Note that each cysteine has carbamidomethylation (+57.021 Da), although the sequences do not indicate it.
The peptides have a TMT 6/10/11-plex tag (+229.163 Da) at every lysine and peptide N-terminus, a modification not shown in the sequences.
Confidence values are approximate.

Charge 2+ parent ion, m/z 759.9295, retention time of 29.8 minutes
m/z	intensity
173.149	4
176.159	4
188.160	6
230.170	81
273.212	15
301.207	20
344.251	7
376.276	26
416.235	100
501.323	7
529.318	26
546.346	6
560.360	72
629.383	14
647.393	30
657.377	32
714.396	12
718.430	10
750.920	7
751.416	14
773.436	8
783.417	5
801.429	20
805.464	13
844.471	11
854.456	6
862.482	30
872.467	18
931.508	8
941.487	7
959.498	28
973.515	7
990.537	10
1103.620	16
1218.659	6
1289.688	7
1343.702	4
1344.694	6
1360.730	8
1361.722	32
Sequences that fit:
1. ADLQGSASPSK | very strong, 99%
Mods: only the fixed ones
Elemental formula: C59[13C]8H113N15[15N]2O22
Precursor error: -0.7 ppm
Matched intensity: 89%
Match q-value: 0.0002
Taxon: Mus musculus
Fragment assignments: 416.24 b2; 230.17 tag ion; 560.36 y3; 657.38 b4; 647.39 y4; 862.48 y7; 959.50 b8; 376.28 y1; 529.32 b3; 801.43 b6; 301.21 b1; 872.47 b7; 1103.62 y9; 273.21 a1; 629.38 y4-H2O; 751.42 precursor-NH3(2+); 805.46 y6; 714.40 b5; 844.47 y7-H2O; 990.54 y8; 718.43 y5; 773.44 a6; 931.51 a8; 501.32 a3; 750.92 precursor-H2O(2+); 941.49 b8-H2O; 973.52 y8-NH3; 854.46 b7-H2O; 1218.66 y10; 783.42 b6-H2O

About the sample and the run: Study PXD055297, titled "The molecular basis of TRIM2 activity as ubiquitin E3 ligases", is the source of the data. Organisms in this study: Homo sapiens and Mus musculus. Experimental condition: method: TMT isobaric labelling, high pH reversed-phase fractionation, nanoLC-MS/MS DDA; fraction: fraction 10. Protease used: trypsin. How were the ions fragmented? By HCD.